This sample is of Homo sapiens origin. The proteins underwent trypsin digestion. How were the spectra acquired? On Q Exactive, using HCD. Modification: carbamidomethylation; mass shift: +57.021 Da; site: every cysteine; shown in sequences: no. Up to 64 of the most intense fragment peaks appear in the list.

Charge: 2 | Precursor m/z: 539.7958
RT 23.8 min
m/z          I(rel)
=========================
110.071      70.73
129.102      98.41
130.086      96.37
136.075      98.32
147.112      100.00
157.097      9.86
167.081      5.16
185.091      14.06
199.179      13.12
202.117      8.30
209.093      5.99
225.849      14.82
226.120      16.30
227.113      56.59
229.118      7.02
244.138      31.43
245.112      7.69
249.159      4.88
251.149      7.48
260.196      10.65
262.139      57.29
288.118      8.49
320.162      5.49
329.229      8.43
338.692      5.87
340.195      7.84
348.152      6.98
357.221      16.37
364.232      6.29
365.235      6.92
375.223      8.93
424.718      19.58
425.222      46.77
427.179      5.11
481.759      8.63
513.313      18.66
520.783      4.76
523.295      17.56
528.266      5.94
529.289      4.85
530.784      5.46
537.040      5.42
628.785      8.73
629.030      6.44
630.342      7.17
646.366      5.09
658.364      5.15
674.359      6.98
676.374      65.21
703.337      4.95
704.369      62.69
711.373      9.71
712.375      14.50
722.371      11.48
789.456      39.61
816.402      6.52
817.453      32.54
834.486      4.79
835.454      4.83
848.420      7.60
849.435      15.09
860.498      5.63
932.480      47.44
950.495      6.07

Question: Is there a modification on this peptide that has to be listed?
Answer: Modifications to report: none.

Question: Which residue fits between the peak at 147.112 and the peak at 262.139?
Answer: The observed gap, 115.027, agrees with the residue mass of aspartate (D), 115.027.

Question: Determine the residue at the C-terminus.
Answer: Lysine, written K.

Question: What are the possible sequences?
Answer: SRLPSYLDK (95%)

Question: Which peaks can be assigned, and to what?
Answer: 129.102 = y1-H2O | 130.086 = y1-NH3 | 136.075 = imm. Y | 147.112 = y1 | 157.097 = PS-CO internal | 167.081 = PS-H2O internal | 185.091 = PS internal | 227.113 = b2-NH3 | 229.118 = LD internal | 244.138 = b2 | 245.112 = y2-NH3 | 262.139 = y2 | 329.229 = a3 | 340.195 = b3-NH3 | 348.152 = PSY internal | 357.221 = b3 | 375.223 = y3 | 523.295 = b5-H2O | 676.374 = a6 | 704.369 = b6 | 722.371 = y6 | 789.456 = a7 | 817.453 = b7 | 835.454 = y7 | 932.480 = b8

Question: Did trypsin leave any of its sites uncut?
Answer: n = 1; after R2.

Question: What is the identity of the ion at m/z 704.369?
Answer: Identity of m/z 704.369: b6 - the first 6 residues (SRLPSY), charge 1+.

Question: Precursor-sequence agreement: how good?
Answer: theoretical_mz=539.7982; error=-4.5 ppm.

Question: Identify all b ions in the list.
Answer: b2, b3, b6, b7 and b8.